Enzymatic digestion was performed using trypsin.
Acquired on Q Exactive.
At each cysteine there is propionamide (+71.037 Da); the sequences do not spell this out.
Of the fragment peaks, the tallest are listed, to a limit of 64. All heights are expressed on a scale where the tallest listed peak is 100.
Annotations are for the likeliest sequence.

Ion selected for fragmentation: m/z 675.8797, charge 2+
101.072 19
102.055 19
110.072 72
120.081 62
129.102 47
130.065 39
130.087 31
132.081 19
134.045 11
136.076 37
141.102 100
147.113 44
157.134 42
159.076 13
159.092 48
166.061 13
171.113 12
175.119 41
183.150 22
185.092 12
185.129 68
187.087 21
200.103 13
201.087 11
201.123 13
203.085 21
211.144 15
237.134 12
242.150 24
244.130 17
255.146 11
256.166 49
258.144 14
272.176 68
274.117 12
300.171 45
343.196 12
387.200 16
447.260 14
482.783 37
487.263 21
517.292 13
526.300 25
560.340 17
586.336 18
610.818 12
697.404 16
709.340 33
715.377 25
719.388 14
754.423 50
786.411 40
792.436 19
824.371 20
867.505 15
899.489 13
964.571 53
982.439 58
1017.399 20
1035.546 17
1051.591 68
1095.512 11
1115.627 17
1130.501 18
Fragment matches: y1 +K (147.113) | y4 +NSV (447.260) | y5 +L (560.340) | y6 +H (697.404) | y7 +G (754.423) | y8 +I (867.505) | y9(2+) +P (482.783) | y10 +S (1051.591) | y10(2+) (526.300) | b2 +IW (300.171) | b3 +S (387.200) | y1-H2O (129.102) | y1-NH3 (130.087) | y10-H2O(2+) (517.292) | a2 (272.176) | imm H (110.072) | imm W (159.092)
ID: IWSPIGHLNSVK [near certain]
Calculated monoisotopic mass: 1349.7456 Da
Share of listed intensity explained: 35%
Backbone bonds with an ion: 8 of 11
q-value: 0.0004
Precursor neutral mass: 1349.745 Da
Order not fixed by the main ion series: I1-W2, N9-V11